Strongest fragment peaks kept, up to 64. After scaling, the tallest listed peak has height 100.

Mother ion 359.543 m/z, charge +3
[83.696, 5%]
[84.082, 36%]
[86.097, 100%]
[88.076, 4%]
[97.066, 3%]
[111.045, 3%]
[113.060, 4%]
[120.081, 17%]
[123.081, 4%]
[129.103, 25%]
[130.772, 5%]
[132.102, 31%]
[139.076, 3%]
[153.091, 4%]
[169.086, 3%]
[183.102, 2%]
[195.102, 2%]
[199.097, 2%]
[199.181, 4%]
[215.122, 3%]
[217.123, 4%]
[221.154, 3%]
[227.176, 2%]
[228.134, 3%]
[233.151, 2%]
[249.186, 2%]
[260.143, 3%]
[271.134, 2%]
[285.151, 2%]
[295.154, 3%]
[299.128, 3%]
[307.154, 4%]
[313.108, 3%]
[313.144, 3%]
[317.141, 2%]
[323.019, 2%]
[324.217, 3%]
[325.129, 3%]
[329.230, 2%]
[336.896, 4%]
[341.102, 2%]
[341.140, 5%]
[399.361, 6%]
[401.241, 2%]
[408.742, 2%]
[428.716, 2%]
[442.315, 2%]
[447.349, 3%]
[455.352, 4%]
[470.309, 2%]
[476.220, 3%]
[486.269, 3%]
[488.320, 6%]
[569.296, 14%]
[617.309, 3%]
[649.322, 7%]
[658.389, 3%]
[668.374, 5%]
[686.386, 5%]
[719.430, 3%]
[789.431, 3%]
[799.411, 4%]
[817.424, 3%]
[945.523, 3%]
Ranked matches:
#1 KMSELRVTL: 99%
Modified residues: none; Monoisotopic mass: 1075.6060 Da; Explained intensity: 47%; Bonds covered: 5 of 8; Order taken from the database: K1-M2, S3-E4, R6-V7
Marked peaks:
- 84.082: imm K-NH3
- 86.097: imm L/I
- 132.102: y1
- 233.151: y2
- 260.143: b2
- 295.154: b5++
- 470.309: y4-H2O
- 476.220: b4
- 486.269: SELR internal
- 488.320: y4
- 945.523: b8

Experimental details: The sample was prepared from Homo sapiens. Recorded for this sample: material: leukemic blasts; clinical group: acute myeloid leukemia; extract: MHC class I peptides. The peptides were not produced by a protease digestion step. Data acquired on Q Exactive HF.